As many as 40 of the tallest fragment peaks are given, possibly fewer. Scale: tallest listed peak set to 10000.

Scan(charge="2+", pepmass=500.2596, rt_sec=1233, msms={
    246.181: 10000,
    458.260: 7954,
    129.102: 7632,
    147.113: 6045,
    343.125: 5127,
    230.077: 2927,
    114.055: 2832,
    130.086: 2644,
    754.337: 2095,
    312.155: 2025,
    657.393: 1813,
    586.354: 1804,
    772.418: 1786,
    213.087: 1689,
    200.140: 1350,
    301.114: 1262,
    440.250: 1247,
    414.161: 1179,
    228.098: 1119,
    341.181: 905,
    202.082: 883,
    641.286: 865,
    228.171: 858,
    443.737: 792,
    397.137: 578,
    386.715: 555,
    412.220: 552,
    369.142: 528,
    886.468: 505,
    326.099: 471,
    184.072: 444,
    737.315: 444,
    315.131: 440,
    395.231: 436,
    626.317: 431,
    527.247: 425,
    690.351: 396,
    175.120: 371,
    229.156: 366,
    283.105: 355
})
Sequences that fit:
1) (ac)-ANDAKPDVK | near certain
Modified residues: acetylation on the N-terminus
Calculated mass: 998.5033 Da
Precursor mass error: +1.4 ppm
Cleavages seen: 7 of 8
Taxon: Homo sapiens
Observed mass: 998.505 Da
Stretches of unproven order: P6-D7
Fragment annotation: 147.113 = y1, 246.181 = y2, 458.260 = y4, 586.354 = y5, 657.393 = y6, 772.418 = y7, 386.715 = y7 2+, 886.468 = y8, 443.737 = y8 2+, 114.055 = b1, 228.098 = b2, 343.125 = b3, 414.161 = b4, 754.337 = b7, 129.102 = y1-H2O, 130.086 = y1-NH3, 228.171 = y2-H2O, 229.156 = y2-NH3, 440.250 = y4-H2O, 326.099 = b3-NH3, 397.137 = b4-NH3, 737.315 = b7-NH3, 315.131 = a3, 200.140 = internal AK, 202.082 = internal ND-CO, 213.087 = internal PD, 230.077 = internal ND, 301.114 = internal NDA, 312.155 = internal PDV, 341.181 = internal KPD, 412.220 = internal DAKP

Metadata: Sample source (organism): Homo sapiens. Sample conditions: clinical group: histologically normal; time: adult; material: ovary; extract: SDS-PAGE gel protein fractionation; method: gel fractionation, LTQ Orbitrap Elite; fraction: 12. Frag. method: HCD.